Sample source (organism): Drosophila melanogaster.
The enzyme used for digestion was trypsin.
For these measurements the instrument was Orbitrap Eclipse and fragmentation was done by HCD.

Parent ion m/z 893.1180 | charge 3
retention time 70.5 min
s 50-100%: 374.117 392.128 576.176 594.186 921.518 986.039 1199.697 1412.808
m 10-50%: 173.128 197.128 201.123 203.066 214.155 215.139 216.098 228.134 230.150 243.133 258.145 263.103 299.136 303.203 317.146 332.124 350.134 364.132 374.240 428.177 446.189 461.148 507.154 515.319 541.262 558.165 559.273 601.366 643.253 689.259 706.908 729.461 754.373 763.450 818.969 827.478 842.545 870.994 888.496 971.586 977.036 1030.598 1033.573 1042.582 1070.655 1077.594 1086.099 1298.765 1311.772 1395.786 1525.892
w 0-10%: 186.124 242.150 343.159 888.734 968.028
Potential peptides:
* C[Pyro-carbamidomethyl]TFDSLETSQINVEVELKNLAGVK	favoured, 70%
* other	outside chance, 30%
Neutral mass: 2676.332 Da
Ions assigned:
- y3, 303.203
- y4, 374.240
- y6, 601.366
- y7, 729.461
- y8, 842.545
- y9, 971.586
- y10, 1070.655
- y11, 1199.697
- y12, 1298.765
- y13, 1412.808
- y13++, 706.908
- y14, 1525.892
- y14++, 763.450
- y15++, 827.478
- y16++, 870.994
- y17++, 921.518
- y18++, 986.039
- y19++, 1042.582
- y20++, 1086.099
- b3, 392.128
- b4, 507.154
- b5, 594.186
- y13-NH3, 1395.786
- y15-NH3++, 818.969
- y18-H2O++, 977.036
- y19-H2O++, 1033.573
- y20-NH3++, 1077.594
- b3-H2O, 374.117
- b5-H2O, 576.176
- b6-H2O, 689.259
- a3, 364.132
- SL-CO internal, 173.128
- SL internal, 201.123
- DS internal, 203.066
- QI-CO internal, 214.155
- LE-CO internal, 215.139
- SQ internal, 216.098
- IN internal, 228.134
- QI internal, 242.150
- LE internal, 243.133
- FD internal, 263.103
- TSQ-H2O internal, 299.136
- TSQ internal, 317.146
- FDS-H2O internal, 332.124
- NVE internal, 343.159
- FDS internal, 350.134
- ETSQ internal, 446.189